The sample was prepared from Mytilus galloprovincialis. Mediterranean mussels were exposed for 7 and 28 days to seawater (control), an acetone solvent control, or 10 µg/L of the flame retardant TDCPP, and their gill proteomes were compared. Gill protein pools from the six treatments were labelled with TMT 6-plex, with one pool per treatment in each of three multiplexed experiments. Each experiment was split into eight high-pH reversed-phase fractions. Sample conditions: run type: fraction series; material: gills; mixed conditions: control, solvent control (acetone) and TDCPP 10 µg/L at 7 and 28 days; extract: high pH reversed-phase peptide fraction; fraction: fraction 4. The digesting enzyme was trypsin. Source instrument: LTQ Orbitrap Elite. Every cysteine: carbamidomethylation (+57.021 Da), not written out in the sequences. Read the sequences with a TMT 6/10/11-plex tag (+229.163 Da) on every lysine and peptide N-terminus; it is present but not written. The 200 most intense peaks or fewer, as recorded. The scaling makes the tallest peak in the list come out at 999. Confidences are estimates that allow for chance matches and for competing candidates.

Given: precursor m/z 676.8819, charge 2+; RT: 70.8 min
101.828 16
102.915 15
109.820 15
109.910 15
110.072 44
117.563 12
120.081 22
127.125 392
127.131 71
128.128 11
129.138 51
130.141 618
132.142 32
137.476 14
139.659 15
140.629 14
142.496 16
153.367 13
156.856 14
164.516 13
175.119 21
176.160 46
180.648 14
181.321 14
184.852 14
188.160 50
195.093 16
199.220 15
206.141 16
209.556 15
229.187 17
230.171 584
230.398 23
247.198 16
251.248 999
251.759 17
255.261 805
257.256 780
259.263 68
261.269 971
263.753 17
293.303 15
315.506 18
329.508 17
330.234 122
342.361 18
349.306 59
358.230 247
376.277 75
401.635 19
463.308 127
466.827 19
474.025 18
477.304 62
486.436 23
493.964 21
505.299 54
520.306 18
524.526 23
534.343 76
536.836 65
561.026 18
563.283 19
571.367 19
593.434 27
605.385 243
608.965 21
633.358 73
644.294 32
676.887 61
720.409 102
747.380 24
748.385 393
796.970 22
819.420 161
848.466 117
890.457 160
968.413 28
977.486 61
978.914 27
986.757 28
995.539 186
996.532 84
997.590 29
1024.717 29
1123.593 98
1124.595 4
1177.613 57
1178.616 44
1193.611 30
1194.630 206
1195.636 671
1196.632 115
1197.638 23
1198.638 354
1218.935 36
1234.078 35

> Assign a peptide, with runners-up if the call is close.
QFQDAASK 99%

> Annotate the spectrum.
376.277 y1, 463.308 y2, 534.343 y3, 605.385 y4, 720.409 y5, 848.466 y6, 995.539 y7, 358.230 b1, 505.299 b2, 633.358 b3, 748.385 b4, 819.420 b5, 890.457 b6, 977.486 b7, 330.234 a1, 477.304 a2, 676.887 parent++, 120.081 F immonium, 230.171 intact tag, 127.125 reporter ion, 127.131 reporter ion, 128.128 reporter ion, 129.138 reporter ion, 130.141 reporter ion

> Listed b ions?
b1, b2, b3, b4, b5, b6 and b7.